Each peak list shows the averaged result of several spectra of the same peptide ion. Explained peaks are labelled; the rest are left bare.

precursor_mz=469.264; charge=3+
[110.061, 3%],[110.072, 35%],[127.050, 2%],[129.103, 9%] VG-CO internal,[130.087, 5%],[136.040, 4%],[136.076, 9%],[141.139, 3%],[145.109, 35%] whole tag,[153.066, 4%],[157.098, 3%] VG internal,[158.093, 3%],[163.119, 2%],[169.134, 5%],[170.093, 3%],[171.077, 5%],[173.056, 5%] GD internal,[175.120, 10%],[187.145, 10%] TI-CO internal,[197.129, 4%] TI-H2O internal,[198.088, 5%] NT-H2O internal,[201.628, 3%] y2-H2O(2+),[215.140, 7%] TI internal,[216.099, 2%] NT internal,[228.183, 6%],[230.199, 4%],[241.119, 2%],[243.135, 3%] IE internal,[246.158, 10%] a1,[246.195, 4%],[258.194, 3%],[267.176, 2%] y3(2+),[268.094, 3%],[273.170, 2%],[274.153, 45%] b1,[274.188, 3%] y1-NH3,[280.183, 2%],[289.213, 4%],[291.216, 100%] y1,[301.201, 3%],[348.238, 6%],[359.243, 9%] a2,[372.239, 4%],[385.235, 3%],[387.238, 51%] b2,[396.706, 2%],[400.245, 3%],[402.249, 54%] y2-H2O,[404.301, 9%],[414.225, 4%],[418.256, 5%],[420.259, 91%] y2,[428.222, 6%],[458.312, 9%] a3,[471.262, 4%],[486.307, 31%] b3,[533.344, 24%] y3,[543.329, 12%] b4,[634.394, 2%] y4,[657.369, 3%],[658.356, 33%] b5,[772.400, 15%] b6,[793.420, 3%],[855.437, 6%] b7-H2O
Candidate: (itraq4)-EIVGDNTIEK(itraq4)
Conf.: 0.99
Alternatives: none close
Mods: an iTRAQ 4-plex tag on the N-terminus and an iTRAQ 4-plex tag on K10
Formula: C55[13C]6H104N14[15N]2O21
Monoisotopic mass: 1404.7704 Da
Order taken from the database: none

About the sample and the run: Organism: Plasmodium falciparum. The technique used to fragment the peptides was HCD.